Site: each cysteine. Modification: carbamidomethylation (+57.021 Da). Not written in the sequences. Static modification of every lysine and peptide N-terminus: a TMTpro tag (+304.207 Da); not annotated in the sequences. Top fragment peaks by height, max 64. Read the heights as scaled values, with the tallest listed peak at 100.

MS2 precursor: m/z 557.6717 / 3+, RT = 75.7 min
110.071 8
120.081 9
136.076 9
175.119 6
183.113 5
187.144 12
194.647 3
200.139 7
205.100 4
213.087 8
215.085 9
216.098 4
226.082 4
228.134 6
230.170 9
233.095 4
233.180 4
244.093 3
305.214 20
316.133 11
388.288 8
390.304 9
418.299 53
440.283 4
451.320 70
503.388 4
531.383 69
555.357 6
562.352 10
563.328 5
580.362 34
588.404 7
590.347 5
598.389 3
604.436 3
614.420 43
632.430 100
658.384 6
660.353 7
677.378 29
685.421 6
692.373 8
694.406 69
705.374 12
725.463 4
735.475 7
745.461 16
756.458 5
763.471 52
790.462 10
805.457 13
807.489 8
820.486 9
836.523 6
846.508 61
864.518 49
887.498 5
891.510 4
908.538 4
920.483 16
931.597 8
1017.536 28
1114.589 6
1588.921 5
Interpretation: LITMTINEK
P(correct): 0.99
Mods: only the fixed ones | Elemental formula: C62[13C]14H133N13[15N]4O21S | Matched intensity: 75% | Protein match: Neurofibromin (Nf1, P97526) | Location: 1959-1967 | Taxon: Rattus norvegicus | Measured neutral mass: 1669.993 Da
Fragment ions: 451.32 y1; 580.36 y2; 694.41 y3; 807.49 y4; 908.54 y5; 418.30 b1; 531.38 b2; 632.43 b3; 763.47 b4; 864.52 b5; 562.35 y2-H2O; 677.38 y3-NH3; 790.46 y4-NH3; 891.51 y5-NH3; 614.42 b3-H2O; 745.46 b4-H2O; 846.51 b5-H2O; 390.30 a1; 503.39 a2; 604.44 a3; 735.48 a4; 836.52 a5; 200.14 IN-CO internal; 205.10 TM-CO internal; 215.09 TM-H2O internal; 216.10 NE-CO internal; 226.08 NE-H2O internal; 228.13 IN internal; 233.10 TM internal; 244.09 NE internal; 305.21 cleaved tag

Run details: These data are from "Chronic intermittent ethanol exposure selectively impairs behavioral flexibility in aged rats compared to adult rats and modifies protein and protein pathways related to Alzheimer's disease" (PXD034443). Biological source: Rattus norvegicus. The sample: material: hippocampus; time: young adult (8 weeks old at start); tmt mix: ethanol gavage and water gavage rats; fraction: 17. The peptides result from digestion with trypsin. Instrument: Q Exactive HF.